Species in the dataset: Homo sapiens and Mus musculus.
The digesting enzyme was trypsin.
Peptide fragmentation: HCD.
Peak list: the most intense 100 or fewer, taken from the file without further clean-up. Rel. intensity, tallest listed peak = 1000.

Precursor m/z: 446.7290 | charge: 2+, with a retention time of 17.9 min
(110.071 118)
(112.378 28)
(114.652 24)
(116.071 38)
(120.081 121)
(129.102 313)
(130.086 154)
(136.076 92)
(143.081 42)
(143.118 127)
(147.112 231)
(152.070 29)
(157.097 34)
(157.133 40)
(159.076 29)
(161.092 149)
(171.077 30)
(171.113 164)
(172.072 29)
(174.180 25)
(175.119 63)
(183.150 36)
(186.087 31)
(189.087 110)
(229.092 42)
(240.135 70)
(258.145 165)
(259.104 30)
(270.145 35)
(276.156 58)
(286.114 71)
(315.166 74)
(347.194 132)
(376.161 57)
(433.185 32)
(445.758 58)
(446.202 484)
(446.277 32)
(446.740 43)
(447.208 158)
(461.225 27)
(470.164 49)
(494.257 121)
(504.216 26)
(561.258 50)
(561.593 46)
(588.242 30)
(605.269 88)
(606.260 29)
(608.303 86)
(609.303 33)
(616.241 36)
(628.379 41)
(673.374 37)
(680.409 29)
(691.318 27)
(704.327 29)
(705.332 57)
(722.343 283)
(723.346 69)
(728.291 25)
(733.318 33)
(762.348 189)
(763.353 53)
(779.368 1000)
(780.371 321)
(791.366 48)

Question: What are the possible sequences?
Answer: LGNNFAEK
Probability correct: 99%
Runners-up: none in contention

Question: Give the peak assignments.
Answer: 120.08 (Imm-F) | 129.10 (y1-H2O) | 130.09 (y1-NH3) | 143.12 (a2) | 147.11 (y1) | 171.11 (b2) | 172.07 (internal-GN) | 229.09 (internal-NN) | 258.15 (y2-H2O) | 276.16 (y2) | 286.11 (internal-GNN) | 347.19 (y3) | 376.16 (internal-NNF) | 433.19 (internal-GNNF) | 494.26 (y4) | 608.30 (y5) | 609.30 (y5 M+1) | 704.33 (y6-H2O) | 722.34 (y6) | 723.35 (y6 M+1) | 762.35 (y7-NH3) | 763.35 (y7-NH3 M+1) | 779.37 (y7) | 780.37 (y7 M+1)

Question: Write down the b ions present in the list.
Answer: b2.